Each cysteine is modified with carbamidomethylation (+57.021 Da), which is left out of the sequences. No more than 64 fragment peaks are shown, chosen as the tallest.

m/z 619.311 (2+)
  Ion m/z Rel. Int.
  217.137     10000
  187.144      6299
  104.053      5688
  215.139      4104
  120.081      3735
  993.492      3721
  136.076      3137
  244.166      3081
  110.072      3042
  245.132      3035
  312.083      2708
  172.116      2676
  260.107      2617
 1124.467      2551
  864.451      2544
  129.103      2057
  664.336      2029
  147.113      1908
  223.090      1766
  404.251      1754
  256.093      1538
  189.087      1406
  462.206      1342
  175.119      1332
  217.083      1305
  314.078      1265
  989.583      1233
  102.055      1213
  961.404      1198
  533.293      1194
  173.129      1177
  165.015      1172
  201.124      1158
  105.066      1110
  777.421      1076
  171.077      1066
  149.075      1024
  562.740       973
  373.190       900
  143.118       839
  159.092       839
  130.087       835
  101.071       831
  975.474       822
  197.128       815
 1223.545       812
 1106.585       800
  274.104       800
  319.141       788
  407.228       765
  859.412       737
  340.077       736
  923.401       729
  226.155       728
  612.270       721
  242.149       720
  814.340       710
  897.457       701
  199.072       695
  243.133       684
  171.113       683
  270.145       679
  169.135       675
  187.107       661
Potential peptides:
- MLESLMESGLK (almost certain)
Mods: none | Theoretical neutral mass: 1236.6094 Da | Intensity explained: 37% | Bond coverage: 8 of 10 | Species: Saccharomyces cerevisiae | Specificity: one end was not made by the enzyme | Order taken from the database: S8-L10
Ions assigned:
mz,ion
102.055,imm E
104.053,imm M
129.103,y1-H2O
130.087,y1-NH3
147.113,y1
217.137,a2
245.132,b2
256.093,int(ESG-H2O)
274.104,int(ESG)
404.251,y4
533.293,y5
664.336,y6
777.421,y7
864.451,y8
975.474,y9-H2O
993.492,y9
1106.585,y10

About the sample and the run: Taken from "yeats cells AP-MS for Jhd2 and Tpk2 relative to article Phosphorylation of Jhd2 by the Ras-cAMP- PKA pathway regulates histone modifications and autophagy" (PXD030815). Sample species: Saccharomyces cerevisiae. Yeast grown in YPD to OD600 1.0; bead-beater lysis; anti-FLAG or IgG bead pull-down of tagged bait; on-bead reduction, alkylation, trypsin digestion; C18 desalting; nanoLC (PepMap C18, 70 min gradient) on Q Exactive HF, DDA; Proteome Discoverer search with phosphosites. Experimental condition: material: affinity-purified protein complexes from cell lysate; medium: YPD rich medium; time: grown to OD600 1.0; extract: anti-FLAG or IgG bead affinity purification, on-bead trypsin digest. Protein digestion was performed with trypsin. Acquisition: HCD on Q Exactive HF.